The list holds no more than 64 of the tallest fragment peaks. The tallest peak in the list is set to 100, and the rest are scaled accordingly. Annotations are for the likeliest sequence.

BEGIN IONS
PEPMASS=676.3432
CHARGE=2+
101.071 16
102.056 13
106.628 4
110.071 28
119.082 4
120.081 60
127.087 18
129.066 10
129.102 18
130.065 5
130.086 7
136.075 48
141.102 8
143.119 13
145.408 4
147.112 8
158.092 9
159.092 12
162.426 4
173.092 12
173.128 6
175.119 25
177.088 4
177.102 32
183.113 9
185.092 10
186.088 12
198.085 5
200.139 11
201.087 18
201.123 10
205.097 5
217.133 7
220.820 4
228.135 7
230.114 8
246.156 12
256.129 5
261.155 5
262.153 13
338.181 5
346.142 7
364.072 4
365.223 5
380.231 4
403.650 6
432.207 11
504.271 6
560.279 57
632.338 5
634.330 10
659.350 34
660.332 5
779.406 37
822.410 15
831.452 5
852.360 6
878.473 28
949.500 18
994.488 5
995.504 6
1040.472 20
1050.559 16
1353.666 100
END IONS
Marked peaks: imm. Q at 101.071 | imm. E at 102.056 | imm. F at 120.081 | y_1-NH3 at 158.092 | a_2 at 173.092 | y_1 at 175.119 | b_2 at 201.087 | y_2 at 262.153 | y_5 at 632.338 | y_6 at 779.406 | y_7 at 878.473 | y_9 at 1050.559
Peptide call: AETTAVFQLESR (firm, 99%)
Modified residues: none | Chemical formula: C58H94N16O21 | Backbone bonds with an ion: 7 of 11 | Protein: DNA polymerase III subunit alpha (dnaE, Q9HXZ1) | Position in protein: 604-615 | Species: Pseudomonas aeruginosa | Precursor neutral mass: 1350.672 Da

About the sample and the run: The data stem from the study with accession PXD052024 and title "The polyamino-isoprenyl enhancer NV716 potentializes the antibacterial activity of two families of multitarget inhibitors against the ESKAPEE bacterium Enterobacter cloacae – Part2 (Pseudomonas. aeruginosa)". The origin of the sample is Pseudomonas aeruginosa BWHPSA046. Experimental condition: strain: PAO1; material: total cell lysate; extract: streptavidin enrichment of desthiobiotin-clicked proteins. Protease for the digest: trypsin. Spectra were acquired on Q Exactive Plus. Fragment m/z values are singly charged equivalents where a charge could be assigned, and as recorded otherwise.